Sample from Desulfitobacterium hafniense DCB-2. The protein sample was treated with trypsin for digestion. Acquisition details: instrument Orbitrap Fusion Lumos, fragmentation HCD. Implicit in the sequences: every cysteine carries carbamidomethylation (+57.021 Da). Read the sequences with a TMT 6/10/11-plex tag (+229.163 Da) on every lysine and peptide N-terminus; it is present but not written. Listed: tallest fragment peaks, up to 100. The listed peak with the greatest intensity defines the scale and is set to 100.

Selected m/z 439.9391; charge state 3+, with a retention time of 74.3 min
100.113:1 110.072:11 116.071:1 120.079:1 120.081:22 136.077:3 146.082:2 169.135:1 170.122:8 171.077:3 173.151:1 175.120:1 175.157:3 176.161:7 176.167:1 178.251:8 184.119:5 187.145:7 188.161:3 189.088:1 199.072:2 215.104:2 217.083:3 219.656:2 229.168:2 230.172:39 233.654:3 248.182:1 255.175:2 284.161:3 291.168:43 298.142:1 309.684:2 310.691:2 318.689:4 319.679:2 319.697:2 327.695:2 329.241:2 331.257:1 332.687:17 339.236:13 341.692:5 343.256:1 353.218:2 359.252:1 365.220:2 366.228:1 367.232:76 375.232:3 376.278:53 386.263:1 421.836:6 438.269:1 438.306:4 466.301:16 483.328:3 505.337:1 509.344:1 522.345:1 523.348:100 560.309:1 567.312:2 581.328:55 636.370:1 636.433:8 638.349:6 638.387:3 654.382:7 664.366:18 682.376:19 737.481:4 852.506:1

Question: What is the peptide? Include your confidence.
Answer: HVDTIFK (99%)

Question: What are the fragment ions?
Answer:
110.072: H immonium
120.081: F immonium
184.119: b1 2+
189.088: DT-CO internal
199.072: DT-H2O internal
215.104: VD internal
217.083: DT internal
230.172: intact tag
233.654: b2 2+
291.168: b3 2+
332.687: b4-H2O 2+
339.236: a1
341.692: b4 2+
359.252: y1-NH3
367.232: b1
376.278: y1
438.306: a2
466.301: b2
505.337: y2-H2O
523.348: y2
581.328: b3
636.433: y3
654.382: a4
664.366: b4-H2O
682.376: b4
737.481: y4
852.506: y5

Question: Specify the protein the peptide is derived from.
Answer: Adenylosuccinate lyase (Dhaf_1473, B8FP00), residues 420 to 426.

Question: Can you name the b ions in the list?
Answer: b1, b2, b3 and b4.

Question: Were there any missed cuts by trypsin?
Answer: Missed sites: 0.

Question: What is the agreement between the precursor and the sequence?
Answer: We calculate m/z 439.9359, so the error is +7.3 ppm.